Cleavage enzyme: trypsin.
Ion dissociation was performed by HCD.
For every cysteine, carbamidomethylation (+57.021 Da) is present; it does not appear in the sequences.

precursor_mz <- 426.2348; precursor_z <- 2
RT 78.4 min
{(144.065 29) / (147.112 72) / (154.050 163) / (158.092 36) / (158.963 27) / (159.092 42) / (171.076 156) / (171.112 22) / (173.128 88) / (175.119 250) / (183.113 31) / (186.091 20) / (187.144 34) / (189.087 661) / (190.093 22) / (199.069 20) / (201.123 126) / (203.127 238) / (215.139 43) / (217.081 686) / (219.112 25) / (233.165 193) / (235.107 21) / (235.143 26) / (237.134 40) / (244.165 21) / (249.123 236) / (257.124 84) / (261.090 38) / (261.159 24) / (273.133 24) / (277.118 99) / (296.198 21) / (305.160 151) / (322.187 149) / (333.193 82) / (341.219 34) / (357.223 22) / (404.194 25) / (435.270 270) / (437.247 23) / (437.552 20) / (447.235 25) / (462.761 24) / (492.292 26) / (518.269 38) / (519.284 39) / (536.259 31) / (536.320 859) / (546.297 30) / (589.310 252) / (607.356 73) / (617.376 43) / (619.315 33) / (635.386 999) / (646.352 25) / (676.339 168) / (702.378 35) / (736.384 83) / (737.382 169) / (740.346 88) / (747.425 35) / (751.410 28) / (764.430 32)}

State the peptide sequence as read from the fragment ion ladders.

The precursor ion (m/z 426.2348, charge 2+) has a neutral mass of 850.455 Da.

y ladder (C-terminus first), start = water + proton (19.018):
y1 175.119: +156.101 = R
y2 322.187: +147.068 = F
y3 435.270: +113.083 = L/I
y4 536.320: +101.050 = T
y5 635.386: +99.066 = V
y6 764.430: +129.044 = E
Final y -> MH+: 87.03 = S

SEVTLFR, calculated mass 850.455 Da, is the peptide that was matched. The mass differences alone cannot distinguish L from I.

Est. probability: 99%
Identified fragments: 175.119 -> y1 | 322.187 -> y2 | 435.270 -> y3 | 536.320 -> y4 | 635.386 -> y5 | 764.430 -> y6 | 217.081 -> b2 | 158.092 -> y1-NH3 | 305.160 -> y2-NH3 | 617.376 -> y5-H2O | 199.069 -> b2-H2O | 189.087 -> a2 | 173.128 -> VT-CO internal | 183.113 -> VT-H2O internal | 187.144 -> TL-CO internal | 201.123 -> VT internal | 215.139 -> TL internal | 233.165 -> LF-CO internal | 261.159 -> LF internal